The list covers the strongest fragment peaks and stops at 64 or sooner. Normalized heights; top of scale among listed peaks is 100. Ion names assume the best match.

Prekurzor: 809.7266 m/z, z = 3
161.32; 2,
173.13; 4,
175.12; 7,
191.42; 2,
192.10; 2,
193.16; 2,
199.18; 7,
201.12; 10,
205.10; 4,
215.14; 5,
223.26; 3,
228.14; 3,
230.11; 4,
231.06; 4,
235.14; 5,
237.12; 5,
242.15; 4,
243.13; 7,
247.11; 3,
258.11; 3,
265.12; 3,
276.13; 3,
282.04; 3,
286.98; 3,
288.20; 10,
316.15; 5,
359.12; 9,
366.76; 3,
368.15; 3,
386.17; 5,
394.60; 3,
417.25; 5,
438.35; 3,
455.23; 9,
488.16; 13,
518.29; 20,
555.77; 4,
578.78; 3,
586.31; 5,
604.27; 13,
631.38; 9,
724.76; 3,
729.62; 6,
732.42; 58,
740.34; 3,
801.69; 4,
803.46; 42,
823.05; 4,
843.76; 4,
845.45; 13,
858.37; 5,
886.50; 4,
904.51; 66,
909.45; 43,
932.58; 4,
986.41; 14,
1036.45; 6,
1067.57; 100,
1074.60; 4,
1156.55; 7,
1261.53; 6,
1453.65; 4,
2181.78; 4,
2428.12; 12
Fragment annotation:
1067.57: y9
904.51: y8
732.42: y6
803.46: y7
518.29: y4
986.41: b8
488.16: b4
288.20: y2
359.12: b3
631.38: y5
243.13: internal-LE
175.12: y1
1261.53: b11
237.12: internal-YT-28
417.25: y3
215.14: internal-TI
386.17: internal-QEQ
230.11: internal-QE-28
231.06: b2
886.50: y8-18
242.15: internal-QL
205.10: internal-FG
258.11: internal-QE
247.11: internal-YT-18
265.12: internal-YT
276.13: internal-FGA
368.15: internal-QEQ-18
228.14: internal-GAV
Plausible peptides: {"DDQEQQLEFGAVYTATITEIR": "firm"}
PTMs: none
Chemical formula: C105H163N27O39
Monoisotopic mass: 2426.1601 Da
Error: -0.9 ppm
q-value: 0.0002
Protein match: Polyribonucleotide nucleotidyltransferase 1, mitochondrial (Pnpt1, Q8K1R3)
Location: 670-690
Species: Mus musculus
Observed mass: 2426.158 Da

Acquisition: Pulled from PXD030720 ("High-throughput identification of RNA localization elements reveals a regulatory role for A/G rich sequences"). Species sampled: Mus musculus. The sample: material: RNA pull-down eluate from differentiated neuronal cell lysate; extract: desthiobiotinylated RNA affinity purification. The protease here was trypsin. Analysis was carried out on Q Exactive HF. The peak lists were processed by MaxQuant, which moves fragments of known charge to their 1+ m/z.